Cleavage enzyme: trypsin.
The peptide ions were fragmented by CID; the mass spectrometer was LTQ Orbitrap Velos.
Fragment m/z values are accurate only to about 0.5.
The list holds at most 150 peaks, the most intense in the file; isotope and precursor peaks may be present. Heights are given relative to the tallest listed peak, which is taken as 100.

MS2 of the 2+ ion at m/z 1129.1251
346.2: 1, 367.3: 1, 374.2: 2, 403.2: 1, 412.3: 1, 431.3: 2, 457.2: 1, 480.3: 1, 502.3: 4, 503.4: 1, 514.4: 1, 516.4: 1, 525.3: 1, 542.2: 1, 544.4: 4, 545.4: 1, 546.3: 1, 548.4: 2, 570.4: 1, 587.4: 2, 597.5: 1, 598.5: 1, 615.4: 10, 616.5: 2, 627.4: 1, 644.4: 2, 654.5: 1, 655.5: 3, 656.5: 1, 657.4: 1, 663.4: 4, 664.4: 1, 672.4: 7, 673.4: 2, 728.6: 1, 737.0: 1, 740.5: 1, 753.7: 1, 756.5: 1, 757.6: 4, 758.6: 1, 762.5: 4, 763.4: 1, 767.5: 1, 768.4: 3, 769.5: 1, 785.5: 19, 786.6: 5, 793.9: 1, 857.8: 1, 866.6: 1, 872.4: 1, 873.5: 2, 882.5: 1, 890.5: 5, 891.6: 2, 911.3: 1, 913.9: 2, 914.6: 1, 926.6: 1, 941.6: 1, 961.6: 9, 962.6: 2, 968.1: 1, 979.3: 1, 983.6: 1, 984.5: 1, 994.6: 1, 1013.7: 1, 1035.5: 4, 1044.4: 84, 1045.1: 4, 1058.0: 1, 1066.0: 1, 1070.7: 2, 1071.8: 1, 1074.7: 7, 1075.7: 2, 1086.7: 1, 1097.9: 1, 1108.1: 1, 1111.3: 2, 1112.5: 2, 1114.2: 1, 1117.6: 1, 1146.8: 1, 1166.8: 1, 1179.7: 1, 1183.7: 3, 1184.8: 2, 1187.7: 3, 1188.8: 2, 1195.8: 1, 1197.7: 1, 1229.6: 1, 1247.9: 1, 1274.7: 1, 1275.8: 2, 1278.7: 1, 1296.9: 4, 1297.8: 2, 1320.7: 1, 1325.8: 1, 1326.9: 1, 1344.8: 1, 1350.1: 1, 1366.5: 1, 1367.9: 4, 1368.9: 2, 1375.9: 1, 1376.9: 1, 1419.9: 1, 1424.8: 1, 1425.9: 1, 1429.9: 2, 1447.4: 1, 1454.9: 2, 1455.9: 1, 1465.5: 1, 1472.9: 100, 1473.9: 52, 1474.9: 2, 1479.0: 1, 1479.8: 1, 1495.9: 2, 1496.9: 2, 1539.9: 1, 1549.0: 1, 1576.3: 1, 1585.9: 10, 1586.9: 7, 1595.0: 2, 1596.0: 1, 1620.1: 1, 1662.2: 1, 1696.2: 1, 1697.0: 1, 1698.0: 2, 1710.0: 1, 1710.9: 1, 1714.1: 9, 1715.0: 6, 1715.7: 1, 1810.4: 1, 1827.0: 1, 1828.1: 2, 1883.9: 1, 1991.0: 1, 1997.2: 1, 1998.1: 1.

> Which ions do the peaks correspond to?
548.4 y(6)
663.4 y(7) +D
762.5 y(8) +V
890.5 y(9) +Q
961.6 y(10) +A
1074.7 y(11) +L
1187.7 y(12) +L
1472.9 y(15) +PTS
1585.9 y(16) +I
1714.1 y(17) +Q
1044.4 y(20)++ +PYI
544.4 b(5)
672.4 b(6) +Q
785.5 b(7) +I
1183.7 b(11)
1296.9 b(12) +L
1367.9 b(13) +A
1595.0 b(15) +QV
655.5 b(6)-NH3
768.4 b(7)-NH3
757.6 a(7)
545.4 b(5) 13C
656.5 b(6)-NH3 13C
664.4 y(7) 13C
673.4 b(6) 13C
763.4 y(8) 13C
769.5 b(7)-NH3 13C
786.6 b(7) 13C
891.6 y(9) 13C
962.6 y(10) 13C
1075.7 y(11) 13C
1184.8 b(11) 13C
1188.8 y(12) 13C
1297.8 b(12) 13C
1368.9 b(13) 13C
1473.9 y(15) 13C
1586.9 y(16) 13C
1596.0 b(15) 13C
1715.0 y(17) 13C

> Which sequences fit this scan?
  GIPYIQIPTSLLAQVDSSIGGK (prob. 99%)

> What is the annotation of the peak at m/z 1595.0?
m/z 1595.0 is assigned as b(15), that is, the first 15 residues (GIPYIQIPTSLLAQV), charge 1+.

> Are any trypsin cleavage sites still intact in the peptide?
No site was missed.

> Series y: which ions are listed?
y6, y7, y8, y9, y10, y11, y12, y15, y16, y17 and y20.